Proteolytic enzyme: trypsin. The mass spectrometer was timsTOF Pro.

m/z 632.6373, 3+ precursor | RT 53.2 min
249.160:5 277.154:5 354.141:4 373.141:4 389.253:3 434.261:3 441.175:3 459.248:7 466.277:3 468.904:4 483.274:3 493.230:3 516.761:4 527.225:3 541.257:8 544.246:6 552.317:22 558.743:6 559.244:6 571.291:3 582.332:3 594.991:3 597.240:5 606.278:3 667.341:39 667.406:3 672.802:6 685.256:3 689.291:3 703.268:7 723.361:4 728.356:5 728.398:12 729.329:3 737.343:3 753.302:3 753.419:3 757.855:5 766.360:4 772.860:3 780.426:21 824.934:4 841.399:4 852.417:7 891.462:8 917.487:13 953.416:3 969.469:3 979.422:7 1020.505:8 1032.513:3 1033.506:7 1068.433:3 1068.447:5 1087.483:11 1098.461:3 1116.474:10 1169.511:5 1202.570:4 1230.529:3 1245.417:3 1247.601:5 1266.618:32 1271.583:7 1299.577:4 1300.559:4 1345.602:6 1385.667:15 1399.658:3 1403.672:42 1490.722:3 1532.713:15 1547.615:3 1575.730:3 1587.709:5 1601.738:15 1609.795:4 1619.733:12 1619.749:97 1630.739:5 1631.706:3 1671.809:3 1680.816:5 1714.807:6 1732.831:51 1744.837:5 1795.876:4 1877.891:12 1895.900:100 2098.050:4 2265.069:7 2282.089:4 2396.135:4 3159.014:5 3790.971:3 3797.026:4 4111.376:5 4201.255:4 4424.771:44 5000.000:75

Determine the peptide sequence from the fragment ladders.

The neutral mass is 1894.890 Da for the 3+ precursor at m/z 632.6373.

y series, read from the C-terminus, starting from water plus a proton (19.018):
y 389.253: +370.235 = a gap (residues unknown)
y 552.317: +163.064 = Y
y 667.341: +115.024 = D
y 780.426: +113.085 = L/I
y 917.487: +137.061 = H
y 1032.513: +115.026 = D
y 1266.618: +234.105 = a gap, perhaps A + Y, or F + S, or H + P
y 1403.672: +137.054 = H
y 1532.713: +129.041 = E
y 1619.749: +87.036 = S
y 1732.831: +113.082 = L/I
From the final y ion to the full peptide (MH+): 163.07 = Y

The b series goes from the N-terminus, and its starting value is a proton (1.007):
b2 277.154: +276.147 = a gap, perhaps L/I + Y
b4 493.230: +216.076 = a gap, perhaps D + T, or E + S
b 979.422: +486.192 = a gap (residues unknown)
b 1116.474: +137.052 = H

These singly charged ions give only part of the sequence: YLSEH[gap 234.105]DHLDY[gap 370.235]. I and L are not distinguished.

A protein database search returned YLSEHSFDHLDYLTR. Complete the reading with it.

234.105 Da is SF, whose residues add up to 234.100.
370.235 Da is LTR, whose residues add up to 370.233.
Calculated mass 1894.885 Da; observed 1894.890 Da.

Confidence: confident
Peaks accounted for:
389.253 → y3 +LTR
552.317 → y4 +Y
667.341 → y5 +D
780.426 → y6 +L
917.487 → y7 +H
459.248 → y7(2+)
1032.513 → y8 +D
516.761 → y8(2+)
1266.618 → y10 +SF
1403.672 → y11 +H
1532.713 → y12 +E
1619.749 → y13 +S
1732.831 → y14 +L
277.154 → b2 +YL
493.230 → b4 +SE
979.422 → b8
1116.474 → b9 +H
558.743 → b9(2+)
672.802 → b11(2+) +LD
1385.667 → y11-18
757.855 → y12-18(2+)
1601.738 → y13-18
1714.807 → y14-18
1098.461 → b9-18
606.278 → b10-18(2+)
249.160 → a2
1895.900 → precursor
354.141 → internal SEH
441.175 → internal SEHS
559.244 → b9(2+)+i
Likely also present: NEEYFFISSK, 2+, precursor 632.30. Ions: y4 434.261, y6 728.398, y7 891.462, y8 1020.505